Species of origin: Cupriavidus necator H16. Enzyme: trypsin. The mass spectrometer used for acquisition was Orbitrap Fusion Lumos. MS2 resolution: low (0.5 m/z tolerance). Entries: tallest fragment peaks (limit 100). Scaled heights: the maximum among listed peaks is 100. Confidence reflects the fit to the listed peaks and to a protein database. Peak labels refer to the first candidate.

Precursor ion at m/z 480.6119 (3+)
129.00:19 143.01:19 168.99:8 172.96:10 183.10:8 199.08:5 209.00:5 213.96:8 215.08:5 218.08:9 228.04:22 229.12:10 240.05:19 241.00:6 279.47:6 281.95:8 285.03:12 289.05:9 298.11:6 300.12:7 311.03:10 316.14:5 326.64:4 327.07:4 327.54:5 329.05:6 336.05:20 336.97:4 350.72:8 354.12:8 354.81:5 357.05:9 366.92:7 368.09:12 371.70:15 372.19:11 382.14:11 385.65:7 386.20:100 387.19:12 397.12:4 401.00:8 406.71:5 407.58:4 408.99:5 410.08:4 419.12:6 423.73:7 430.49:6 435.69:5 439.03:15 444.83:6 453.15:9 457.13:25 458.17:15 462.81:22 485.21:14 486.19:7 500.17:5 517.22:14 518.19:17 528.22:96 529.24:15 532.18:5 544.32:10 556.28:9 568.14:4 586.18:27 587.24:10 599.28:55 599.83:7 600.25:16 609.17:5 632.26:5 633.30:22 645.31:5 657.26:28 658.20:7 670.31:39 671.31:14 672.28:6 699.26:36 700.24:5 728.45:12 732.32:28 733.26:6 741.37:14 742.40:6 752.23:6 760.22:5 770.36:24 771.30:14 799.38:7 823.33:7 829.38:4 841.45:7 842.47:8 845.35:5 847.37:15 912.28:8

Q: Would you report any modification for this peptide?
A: The answer is no.

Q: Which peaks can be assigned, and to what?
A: y1-H2O = 129.00, y2 = 218.08, y3 = 289.05, a4 = 372.19, b4-H2O = 382.14, b8^2 = 385.65, y4 = 386.20, y4 isotope = 387.19, y5 = 457.13, y6 = 528.22, y6 isotope = 529.24, b6 = 586.18, b6 isotope = 587.24, y7 = 599.28, y8 = 670.31, y8 isotope = 671.31, b7 = 699.26, b7 isotope = 700.24, y9 = 741.37, y9 isotope = 742.40, b8 = 770.36, b8 isotope = 771.30, b9 = 841.45

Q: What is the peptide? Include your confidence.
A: {"ITKGDALAAAAAPAAK": "very high"}

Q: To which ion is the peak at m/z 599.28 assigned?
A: m/z 599.28 is assigned as y7, that is, the last 7 residues (AAAPAAK), charge 1+.

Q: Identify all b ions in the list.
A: b6, b7, b8 and b9.

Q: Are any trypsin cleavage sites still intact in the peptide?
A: 1 missed, following K3.

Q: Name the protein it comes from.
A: Dihydrolipoyllysine-residue succinyltransferase component of 2-oxoglutarate dehydrogenase complex (sucB, P52993), residues 143 to 158.